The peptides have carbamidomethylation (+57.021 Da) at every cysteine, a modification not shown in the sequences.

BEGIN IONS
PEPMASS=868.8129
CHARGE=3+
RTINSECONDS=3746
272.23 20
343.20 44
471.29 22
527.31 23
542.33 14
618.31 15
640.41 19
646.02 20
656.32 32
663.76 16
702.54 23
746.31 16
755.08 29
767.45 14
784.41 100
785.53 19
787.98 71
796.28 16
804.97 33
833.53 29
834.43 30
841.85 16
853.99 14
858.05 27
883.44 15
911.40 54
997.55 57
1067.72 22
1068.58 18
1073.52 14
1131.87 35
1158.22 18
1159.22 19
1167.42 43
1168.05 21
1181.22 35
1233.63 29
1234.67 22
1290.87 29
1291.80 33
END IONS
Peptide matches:
1. FLDTYRTGILVTQVNVQNAQAPR: confident
Elemental formula: C115H186N34O35 | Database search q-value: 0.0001 | Neutral mass: 2603.417 Da | Order not fixed by the main ion series: F1-V11, T12-Q13, P22-R23
Assignments: y2 at 272.23; y3 at 343.20; y4 at 471.29; y5 at 542.33; y6 at 656.32; y7 at 784.41; y8 at 883.44; y9 at 997.55; y12 2+ at 663.76; b13 2+ at 755.08; b16 2+ at 911.40; b20 2+ at 1131.87; b21 2+ at 1167.42; y7-NH3 at 767.45; b21-H2O 2+ at 1158.22; b5 or b11 2+ at 640.41; b6 or b14-NH3 2+ at 796.28; b19 2+ or b9 at 1067.72; y7 13C at 785.53

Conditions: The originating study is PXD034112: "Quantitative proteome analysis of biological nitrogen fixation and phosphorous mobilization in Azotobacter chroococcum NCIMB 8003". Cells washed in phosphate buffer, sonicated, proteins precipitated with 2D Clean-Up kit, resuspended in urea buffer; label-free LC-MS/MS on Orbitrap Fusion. Sample conditions: organism: Azotobacter chroococcum; strain: NCIMB 8003; material: cells. The peptides come from proteins digested with trypsin. Instrument: Orbitrap Fusion; fragmentation: CID. Expect fragment mass errors of up to 0.5 m/z.